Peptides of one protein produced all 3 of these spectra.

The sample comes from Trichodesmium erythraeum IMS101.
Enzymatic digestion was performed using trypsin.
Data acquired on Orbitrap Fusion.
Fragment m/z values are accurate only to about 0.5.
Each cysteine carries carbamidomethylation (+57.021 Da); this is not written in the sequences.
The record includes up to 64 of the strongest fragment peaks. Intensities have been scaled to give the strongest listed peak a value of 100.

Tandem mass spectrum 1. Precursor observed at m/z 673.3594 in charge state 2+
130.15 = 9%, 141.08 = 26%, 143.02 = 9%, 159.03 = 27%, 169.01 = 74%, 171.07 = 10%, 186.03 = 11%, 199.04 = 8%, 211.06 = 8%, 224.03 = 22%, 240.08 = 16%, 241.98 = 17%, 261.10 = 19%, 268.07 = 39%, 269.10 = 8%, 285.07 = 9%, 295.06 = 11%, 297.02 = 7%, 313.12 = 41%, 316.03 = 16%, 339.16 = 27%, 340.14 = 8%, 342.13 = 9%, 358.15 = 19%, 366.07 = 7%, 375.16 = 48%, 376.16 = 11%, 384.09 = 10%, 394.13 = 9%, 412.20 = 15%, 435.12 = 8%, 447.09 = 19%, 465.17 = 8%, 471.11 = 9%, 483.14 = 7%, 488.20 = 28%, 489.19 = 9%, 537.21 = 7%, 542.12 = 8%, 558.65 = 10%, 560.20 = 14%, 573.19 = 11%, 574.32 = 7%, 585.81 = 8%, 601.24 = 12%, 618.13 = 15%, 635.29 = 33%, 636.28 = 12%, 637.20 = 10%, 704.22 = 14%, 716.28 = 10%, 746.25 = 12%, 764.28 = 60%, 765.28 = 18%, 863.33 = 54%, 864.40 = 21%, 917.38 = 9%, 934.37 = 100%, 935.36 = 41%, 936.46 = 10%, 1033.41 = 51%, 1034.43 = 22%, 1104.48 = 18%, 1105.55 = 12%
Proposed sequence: GSPAVAVEFLNGGK
How sure: high, 99%
Interpreted peaks: 261.10 y3, 375.16 y4, 488.20 y5, 635.29 y6, 764.28 y7, 863.33 y8, 934.37 y9, 1033.41 y10, 1104.48 y11, 601.24 y12^2, 241.98 b3, 313.12 b4, 412.20 b5, 483.14 b6, 186.03 y2-H2O, 471.11 y5-NH3, 746.25 y7-H2O, 917.38 y9-NH3, 224.03 b3-H2O, 295.06 b4-H2O, 394.13 b5-H2O, 465.17 b6-H2O, 285.07 a4, 384.09 a5, 376.16 y4+i, 489.19 y5+i, 636.28 y6+i, 765.28 y7+i, 864.40 y8+i, 935.36 y9+i, 1034.43 y10+i, 1105.55 y11+i

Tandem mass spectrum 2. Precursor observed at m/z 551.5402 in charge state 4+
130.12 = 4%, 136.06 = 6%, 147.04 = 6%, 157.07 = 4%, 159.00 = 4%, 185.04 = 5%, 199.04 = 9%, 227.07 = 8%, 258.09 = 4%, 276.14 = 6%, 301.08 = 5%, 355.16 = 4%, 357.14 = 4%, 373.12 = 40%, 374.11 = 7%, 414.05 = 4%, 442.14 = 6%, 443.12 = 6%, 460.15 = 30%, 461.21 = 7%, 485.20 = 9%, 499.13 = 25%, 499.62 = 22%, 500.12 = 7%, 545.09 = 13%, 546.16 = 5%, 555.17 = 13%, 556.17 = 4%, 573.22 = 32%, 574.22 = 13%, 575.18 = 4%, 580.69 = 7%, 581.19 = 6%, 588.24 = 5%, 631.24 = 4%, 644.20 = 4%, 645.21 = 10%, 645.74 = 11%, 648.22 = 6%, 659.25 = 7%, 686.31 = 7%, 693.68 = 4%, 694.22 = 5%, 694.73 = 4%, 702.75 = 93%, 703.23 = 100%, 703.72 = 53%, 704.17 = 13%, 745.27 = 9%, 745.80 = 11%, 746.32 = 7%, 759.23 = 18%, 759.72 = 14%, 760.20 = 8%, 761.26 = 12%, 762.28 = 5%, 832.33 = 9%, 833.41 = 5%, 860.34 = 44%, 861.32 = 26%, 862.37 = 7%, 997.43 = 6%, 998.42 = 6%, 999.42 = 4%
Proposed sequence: RQEAYLVHYEDLILSPEK
How sure: high, 99%
Interpreted peaks: 147.04 y1, 276.14 y2, 373.12 y3, 460.15 y4, 573.22 y5, 686.31 y6, 414.05 b3, 485.20 b4, 648.22 b5, 761.26 b6, 860.34 b7, 997.43 b8, 499.13 b8^2, 580.69 b9^2, 645.74 b10^2, 703.23 b11^2, 759.23 b12^2, 258.09 y2-H2O, 355.16 y3-H2O, 442.14 y4-H2O, 555.17 y5-H2O, 631.24 b5-NH3, 832.33 a7, 136.06 immonium Y, 374.11 y3+i, 461.21 y4+i, 574.22 y5+i, 762.28 b6+i, 861.32 b7+i

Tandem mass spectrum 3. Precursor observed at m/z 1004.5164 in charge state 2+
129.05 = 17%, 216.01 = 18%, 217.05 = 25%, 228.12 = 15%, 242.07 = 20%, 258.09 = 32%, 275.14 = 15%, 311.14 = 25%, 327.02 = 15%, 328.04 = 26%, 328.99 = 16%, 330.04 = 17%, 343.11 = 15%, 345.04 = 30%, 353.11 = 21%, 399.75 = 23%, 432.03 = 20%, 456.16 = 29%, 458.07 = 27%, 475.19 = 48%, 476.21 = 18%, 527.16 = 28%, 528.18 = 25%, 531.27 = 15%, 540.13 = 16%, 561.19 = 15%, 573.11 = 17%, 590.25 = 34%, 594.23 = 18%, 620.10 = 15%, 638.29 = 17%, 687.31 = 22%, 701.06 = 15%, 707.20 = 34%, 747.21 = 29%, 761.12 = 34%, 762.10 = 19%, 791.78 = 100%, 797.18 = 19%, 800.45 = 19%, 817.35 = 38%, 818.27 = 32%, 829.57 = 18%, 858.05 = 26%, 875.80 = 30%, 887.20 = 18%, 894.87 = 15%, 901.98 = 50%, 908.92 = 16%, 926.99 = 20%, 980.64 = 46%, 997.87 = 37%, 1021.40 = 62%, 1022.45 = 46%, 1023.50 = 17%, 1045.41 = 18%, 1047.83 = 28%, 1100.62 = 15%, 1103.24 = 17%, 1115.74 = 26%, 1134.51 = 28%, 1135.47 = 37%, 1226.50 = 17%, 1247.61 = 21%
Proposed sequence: LSQESESLIGFNIDSLQK
How sure: high, 99%
Interpreted peaks: 275.14 y2, 475.19 y4, 590.25 y5, 817.35 y7, 1021.40 y9, 1134.51 y10, 1247.61 y11, 458.07 b4, 761.12 b7, 129.05 y1-H2O, 258.09 y2-NH3, 311.14 b3-H2O, 527.16 b5-H2O, 476.21 y4+i, 762.10 b7+i, 1022.45 y9+i

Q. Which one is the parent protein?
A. Sulfotransferase (Tery_1481, Q115Q4).

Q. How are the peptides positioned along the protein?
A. LSQESESLIGFNIDSLQK (31-48), GSPAVAVEFLNGGK (67-80), RQEAYLVHYEDLILSPEK (334-351).

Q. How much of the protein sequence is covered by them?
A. The covered part amounts to 50 of 427 residues (12%).